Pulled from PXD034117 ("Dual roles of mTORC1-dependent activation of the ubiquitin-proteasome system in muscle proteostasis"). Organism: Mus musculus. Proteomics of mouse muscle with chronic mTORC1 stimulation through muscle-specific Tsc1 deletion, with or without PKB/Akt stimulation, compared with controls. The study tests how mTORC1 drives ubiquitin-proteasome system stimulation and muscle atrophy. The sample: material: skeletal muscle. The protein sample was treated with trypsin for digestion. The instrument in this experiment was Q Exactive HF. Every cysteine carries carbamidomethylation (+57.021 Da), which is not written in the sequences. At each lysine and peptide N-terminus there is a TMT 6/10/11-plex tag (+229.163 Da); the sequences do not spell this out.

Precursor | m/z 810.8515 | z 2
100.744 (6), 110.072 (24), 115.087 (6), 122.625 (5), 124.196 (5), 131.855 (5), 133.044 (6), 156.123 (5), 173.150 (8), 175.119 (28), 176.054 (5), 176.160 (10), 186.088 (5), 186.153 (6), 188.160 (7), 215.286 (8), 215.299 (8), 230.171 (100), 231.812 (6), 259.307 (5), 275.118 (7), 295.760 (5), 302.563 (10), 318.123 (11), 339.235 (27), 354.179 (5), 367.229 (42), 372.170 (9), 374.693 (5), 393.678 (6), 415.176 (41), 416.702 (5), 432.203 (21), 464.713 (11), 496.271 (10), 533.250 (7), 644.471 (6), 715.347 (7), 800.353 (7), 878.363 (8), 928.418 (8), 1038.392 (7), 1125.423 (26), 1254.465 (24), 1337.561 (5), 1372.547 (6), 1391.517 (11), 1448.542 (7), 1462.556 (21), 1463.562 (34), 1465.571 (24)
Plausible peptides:
1) HESCGQCTPCR (prob. 0.99)
Modified residues: only the fixed ones
Chemical formula: C59[13C]4H102N21[15N]O22S3
Error: +4.9 ppm
Intensity explained: 61%
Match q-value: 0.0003
Source protein: NADH dehydrogenase [ubiquinone] flavoprotein 1, mitochondrial (Ndufv1, Q91YT0)
Location: 376-386
Species: Mus musculus
Neutral mass: 1619.688 Da
Order not shown by the fragments: P9-C10
Peak labels: 175.119 y1 +R | 432.203 y3 +PC | 533.250 y4 +T | 878.363 y7 +GQC | 1038.392 y8 +C | 1125.423 y9 +S | 1254.465 y10 +E | 367.229 b1 +H | 496.271 b2 +E | 800.353 b5 +SCG | 928.418 b6 +Q | 464.713 b6(2+) | 318.123 y2-NH3 | 415.176 y3-NH3 | 339.235 a1 | 186.088 internal GQ | 110.072 imm. H | 133.044 imm. C(cam) | 230.171 whole tag